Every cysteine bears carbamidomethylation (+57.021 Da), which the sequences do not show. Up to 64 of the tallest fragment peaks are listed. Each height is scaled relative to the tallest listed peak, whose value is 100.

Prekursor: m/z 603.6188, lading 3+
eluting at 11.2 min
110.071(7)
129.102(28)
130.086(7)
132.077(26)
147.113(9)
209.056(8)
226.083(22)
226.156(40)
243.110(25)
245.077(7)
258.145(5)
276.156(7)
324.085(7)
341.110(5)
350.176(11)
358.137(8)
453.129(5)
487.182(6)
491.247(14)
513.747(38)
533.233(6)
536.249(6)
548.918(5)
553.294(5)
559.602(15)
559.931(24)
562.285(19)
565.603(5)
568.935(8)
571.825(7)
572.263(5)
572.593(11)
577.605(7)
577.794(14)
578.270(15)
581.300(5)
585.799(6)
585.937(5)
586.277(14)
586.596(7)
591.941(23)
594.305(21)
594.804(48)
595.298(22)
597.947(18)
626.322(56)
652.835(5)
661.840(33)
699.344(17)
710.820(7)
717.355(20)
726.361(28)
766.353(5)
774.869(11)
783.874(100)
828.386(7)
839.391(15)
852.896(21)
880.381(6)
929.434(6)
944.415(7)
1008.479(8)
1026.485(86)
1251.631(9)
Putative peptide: NQDEAPKPTEHASQEK, 99%
PTMs: none
Molecular formula: C74H117N23O30
Precursor error: +0.5 ppm
Matched intensity: 67%
Backbone bonds with an ion: 14 of 15
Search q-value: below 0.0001
Protein match: EF-hand domain-containing protein (TGME49_230350, A0A125YWX8)
Protein positions: 288-303
Order not shown by the fragments: S13-Q14
Ion assignments: 147.113 y1; 276.156 y2; 491.247 y4; 562.285 y5; 699.344 y6; 350.176 y6 2+; 828.386 y7; 929.434 y8; 1026.485 y9; 513.747 y9 2+; 577.794 y10 2+; 1251.631 y11; 626.322 y11 2+; 661.840 y12 2+; 726.361 y13 2+; 783.874 y14 2+; 565.603 y15 3+; 243.110 b2; 358.137 b3; 487.182 b4; 129.102 y1-H2O; 130.086 y1-NH3; 258.145 y2-H2O; 1008.479 y9-H2O; 652.835 y12-H2O 2+; 717.355 y13-H2O 2+; 774.869 y14-H2O 2+; 839.391 y15-NH3 2+; 226.083 b2-NH3; 341.110 b3-NH3; 597.947 precursor-NH3 3+; 226.156 int. PK; 245.077 int. DE; 536.249 int. PTEHA; 110.071 imm. H

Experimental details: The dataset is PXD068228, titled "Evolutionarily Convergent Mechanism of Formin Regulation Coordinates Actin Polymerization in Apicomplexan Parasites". The origin of the sample is Toxoplasma gondii ME49. Sample details: strain: ME49; extract: in-gel tryptic digest. Proteins were cut into peptides with trypsin. Measured on Orbitrap Eclipse.